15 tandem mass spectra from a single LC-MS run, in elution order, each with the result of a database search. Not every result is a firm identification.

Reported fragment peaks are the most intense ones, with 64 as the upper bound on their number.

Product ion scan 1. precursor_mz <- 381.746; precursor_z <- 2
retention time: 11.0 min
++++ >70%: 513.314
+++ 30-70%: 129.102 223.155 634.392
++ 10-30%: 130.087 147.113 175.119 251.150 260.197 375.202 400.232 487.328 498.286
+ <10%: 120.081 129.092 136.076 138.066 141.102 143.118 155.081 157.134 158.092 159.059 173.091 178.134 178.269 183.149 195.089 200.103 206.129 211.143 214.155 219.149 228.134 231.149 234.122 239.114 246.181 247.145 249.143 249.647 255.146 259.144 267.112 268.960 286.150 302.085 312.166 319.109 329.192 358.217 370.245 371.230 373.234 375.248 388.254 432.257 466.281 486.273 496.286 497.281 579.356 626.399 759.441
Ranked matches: unidentified

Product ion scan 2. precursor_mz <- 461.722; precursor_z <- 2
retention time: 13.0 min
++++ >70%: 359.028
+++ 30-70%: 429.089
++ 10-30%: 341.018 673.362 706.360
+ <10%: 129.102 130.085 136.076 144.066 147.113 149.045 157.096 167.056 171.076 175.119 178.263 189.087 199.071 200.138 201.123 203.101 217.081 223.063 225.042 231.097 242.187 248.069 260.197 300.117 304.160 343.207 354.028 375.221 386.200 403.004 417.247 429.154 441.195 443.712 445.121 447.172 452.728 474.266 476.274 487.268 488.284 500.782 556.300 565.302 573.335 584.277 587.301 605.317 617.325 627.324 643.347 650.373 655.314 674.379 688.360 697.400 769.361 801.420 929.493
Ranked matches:
1) DTTETDLK | 98%
Annotated peaks: 129.102 [y1-H2O+], 130.085 [y1-NH3+], 147.113 [y1+], 189.087 [a2+], 199.071 [b2-H2O+], 217.081 [b2+], 242.187 [y2-H2O+], 260.197 [y2+], 300.117 [b3-H2O+], 375.221 [y3+], 447.172 [b4+], 476.274 [y4+], 587.301 [y5-H2O+], 605.317 [y5+], 706.360 [y6+]

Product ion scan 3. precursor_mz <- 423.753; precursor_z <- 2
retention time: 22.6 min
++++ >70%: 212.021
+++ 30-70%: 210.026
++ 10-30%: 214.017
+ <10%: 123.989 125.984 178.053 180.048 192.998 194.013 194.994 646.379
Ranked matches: not identified

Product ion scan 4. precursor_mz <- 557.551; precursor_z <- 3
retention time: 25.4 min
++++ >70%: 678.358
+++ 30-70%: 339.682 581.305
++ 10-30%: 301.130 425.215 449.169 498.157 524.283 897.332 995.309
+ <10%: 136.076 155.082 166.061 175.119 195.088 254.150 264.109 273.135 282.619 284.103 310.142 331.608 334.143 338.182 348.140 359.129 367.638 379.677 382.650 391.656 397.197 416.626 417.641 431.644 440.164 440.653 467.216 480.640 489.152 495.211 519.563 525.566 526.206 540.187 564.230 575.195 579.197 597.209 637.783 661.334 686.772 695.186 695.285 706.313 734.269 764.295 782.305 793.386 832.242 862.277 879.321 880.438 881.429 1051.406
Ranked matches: no reliable match

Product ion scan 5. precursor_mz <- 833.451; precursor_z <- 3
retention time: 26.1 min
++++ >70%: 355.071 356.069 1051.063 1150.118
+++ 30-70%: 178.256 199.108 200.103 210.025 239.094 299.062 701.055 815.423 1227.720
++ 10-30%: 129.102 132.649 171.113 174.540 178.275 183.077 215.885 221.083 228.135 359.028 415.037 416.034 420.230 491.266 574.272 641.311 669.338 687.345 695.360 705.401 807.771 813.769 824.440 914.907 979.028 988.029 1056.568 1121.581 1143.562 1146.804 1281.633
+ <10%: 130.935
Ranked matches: unidentified

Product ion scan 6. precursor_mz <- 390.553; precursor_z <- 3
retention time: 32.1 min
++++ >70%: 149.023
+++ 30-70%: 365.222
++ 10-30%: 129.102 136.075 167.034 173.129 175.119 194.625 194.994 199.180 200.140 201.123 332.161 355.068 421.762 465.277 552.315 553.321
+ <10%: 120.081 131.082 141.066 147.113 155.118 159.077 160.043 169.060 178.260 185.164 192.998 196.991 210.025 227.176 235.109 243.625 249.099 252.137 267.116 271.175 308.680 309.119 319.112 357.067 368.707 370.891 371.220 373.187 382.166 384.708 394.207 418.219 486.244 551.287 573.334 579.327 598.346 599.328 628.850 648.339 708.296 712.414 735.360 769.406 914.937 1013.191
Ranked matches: unidentified

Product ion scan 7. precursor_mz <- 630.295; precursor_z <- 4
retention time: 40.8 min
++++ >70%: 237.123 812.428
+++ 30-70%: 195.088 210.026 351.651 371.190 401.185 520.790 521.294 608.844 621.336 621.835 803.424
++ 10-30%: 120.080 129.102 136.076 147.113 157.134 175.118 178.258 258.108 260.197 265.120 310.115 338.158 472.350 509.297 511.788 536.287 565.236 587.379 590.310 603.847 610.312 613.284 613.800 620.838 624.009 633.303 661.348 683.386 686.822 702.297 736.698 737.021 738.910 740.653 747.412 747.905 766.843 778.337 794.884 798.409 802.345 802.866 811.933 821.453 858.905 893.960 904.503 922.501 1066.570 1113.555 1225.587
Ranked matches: unidentified
A peptide near this m/z would explain some peaks: GHDPSAHVLAC(cam)FGGAGGQHAC(cam)AIAR/4 at m/z 630.04, with 175.118 [y1+], 195.088 [b2+], 310.115 [b3+], 565.236 [b6+], 590.310 [y5+], 661.348 [y6+], 702.297 [b7+], 798.409 [y7+], 1225.587 [y13+]

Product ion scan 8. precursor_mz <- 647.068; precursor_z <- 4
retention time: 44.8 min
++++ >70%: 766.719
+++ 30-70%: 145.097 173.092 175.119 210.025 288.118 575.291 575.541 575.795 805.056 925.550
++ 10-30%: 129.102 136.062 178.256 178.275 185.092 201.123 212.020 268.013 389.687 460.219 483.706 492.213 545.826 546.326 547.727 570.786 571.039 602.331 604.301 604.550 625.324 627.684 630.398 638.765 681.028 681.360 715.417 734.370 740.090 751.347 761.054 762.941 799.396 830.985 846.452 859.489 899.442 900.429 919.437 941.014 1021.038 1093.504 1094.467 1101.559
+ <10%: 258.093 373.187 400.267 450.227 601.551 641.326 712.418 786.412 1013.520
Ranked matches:
1) TADPC(cam)C(cam)YGHTQFHLIPDRLKR | 90%
Annotated peaks: 145.097 [a2+], 173.092 [b2+], 175.119 [y1+], 288.118 [b3+], 575.291 [y18++++], 575.541 [y18++++ M+1], 575.795 [y18++++ M+2], 627.684 [y15+++], 681.028 [y16+++], 681.360 [y16+++ M+1], 734.370 [y17+++], 766.719 [y18+++], 805.056 [y19+++], 830.985 [y13++], 859.489 [y14++], 941.014 [y15++], 1021.038 [y16++]

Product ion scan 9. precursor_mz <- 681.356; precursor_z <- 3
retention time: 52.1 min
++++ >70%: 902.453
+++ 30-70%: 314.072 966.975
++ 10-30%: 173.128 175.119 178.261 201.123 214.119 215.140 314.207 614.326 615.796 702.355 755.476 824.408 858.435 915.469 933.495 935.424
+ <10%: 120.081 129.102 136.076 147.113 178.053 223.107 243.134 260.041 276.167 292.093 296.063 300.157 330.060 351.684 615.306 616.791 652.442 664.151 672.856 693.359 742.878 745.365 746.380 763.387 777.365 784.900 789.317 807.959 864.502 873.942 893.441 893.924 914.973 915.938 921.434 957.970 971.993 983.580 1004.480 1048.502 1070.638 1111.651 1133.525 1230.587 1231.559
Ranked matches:
1) VNIFGVESGKKEYSLDTR | 75%
Annotated peaks: 120.081 [immonium F], 136.076 [immonium Y], 175.119 [y1+], 214.119 [b2+], 276.167 [y2+], 784.900 [y14++], 858.435 [y15++], 914.973 [y16++], 915.469 [y16++ M+1], 971.993 [y17++]

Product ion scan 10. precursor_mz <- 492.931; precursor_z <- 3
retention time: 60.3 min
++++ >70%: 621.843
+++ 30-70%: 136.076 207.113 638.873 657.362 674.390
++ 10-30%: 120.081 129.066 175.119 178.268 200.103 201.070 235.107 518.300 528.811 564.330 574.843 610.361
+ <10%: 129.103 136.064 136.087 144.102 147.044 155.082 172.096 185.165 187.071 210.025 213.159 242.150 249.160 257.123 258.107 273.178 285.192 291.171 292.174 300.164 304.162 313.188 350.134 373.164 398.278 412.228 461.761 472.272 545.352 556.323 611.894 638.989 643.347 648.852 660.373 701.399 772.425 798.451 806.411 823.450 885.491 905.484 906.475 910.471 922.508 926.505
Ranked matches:
1) YADALQEIIRER | 98%
Annotated peaks: 136.076 [immonium Y], 175.119 [y1+], 187.071 [int(AD)], 207.113 [a2+], 235.107 [b2+], 242.150 [int(LQ)], 258.107 [int(QE)], 304.162 [y2+], 313.188 [int(ALQ)], 350.134 [b3+], 472.272 [y7++], 528.811 [y8++], 556.323 [y4-NH3+], 564.330 [y9++], 621.843 [y10++], 648.852 [y11-NH3++], 657.362 [y11++], 798.451 [y6-NH3+], 926.505 [y7-NH3+]

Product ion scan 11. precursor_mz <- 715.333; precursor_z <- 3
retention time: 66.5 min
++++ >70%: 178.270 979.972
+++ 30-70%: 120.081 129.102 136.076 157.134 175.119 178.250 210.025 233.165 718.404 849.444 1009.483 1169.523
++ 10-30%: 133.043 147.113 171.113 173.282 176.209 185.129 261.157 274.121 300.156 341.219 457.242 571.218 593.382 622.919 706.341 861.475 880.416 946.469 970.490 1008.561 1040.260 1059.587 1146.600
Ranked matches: unknown

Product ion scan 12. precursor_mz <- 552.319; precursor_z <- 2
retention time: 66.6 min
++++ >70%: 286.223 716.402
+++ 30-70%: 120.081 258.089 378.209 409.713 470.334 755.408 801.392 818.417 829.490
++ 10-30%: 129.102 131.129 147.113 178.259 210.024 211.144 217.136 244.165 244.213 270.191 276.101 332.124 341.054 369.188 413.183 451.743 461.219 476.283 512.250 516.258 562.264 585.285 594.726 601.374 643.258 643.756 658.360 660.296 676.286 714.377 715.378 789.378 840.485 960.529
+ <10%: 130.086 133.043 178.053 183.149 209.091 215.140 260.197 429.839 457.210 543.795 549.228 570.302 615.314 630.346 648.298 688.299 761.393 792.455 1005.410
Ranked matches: unknown

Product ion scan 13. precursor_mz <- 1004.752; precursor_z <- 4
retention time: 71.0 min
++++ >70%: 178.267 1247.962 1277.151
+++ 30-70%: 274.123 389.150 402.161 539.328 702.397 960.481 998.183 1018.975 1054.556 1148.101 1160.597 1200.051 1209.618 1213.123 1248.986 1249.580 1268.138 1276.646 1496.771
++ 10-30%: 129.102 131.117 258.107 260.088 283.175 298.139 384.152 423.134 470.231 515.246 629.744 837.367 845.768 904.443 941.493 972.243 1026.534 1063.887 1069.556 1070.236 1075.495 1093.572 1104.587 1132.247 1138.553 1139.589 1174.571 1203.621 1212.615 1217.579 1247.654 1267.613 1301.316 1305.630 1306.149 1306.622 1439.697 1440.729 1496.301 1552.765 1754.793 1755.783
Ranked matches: unidentified

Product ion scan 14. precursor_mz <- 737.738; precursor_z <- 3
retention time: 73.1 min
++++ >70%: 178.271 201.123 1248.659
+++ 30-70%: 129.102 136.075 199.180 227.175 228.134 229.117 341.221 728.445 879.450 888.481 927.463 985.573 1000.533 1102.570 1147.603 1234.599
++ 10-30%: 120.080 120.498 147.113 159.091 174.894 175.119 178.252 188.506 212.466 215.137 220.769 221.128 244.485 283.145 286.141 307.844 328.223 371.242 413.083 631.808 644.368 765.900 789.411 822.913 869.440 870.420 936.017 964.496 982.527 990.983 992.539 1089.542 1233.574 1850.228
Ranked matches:
1) VQLLLNGGDVLETLQEKGER | 90%
Annotated peaks: 175.119 [y1+], 228.134 [b2+], 341.221 [b3+], 765.900 [y14++], 822.913 [y15++], 879.450 [y16++], 992.539 [y18++], 1089.542 [y9+]

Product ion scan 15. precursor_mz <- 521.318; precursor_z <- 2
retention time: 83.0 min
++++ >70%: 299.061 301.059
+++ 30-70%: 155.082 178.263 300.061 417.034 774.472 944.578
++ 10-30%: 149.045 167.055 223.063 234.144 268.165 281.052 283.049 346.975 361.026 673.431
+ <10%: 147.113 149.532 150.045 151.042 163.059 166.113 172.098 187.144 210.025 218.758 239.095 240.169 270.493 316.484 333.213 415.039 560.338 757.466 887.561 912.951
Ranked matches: unknown

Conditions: Sample organism: Mus musculus. 80S monosomes isolated; proteins extracted in urea buffer, trypsin digested, desalted on tC18 Sep-Pak; nanoLC (Easy-nLC 1200, PepMap C18 trap and 25 cm analytical column) coupled to Orbitrap Fusion Lumos. Enzymatic digestion was performed using trypsin. Instrument = Orbitrap Fusion Lumos; fragmentation = HCD.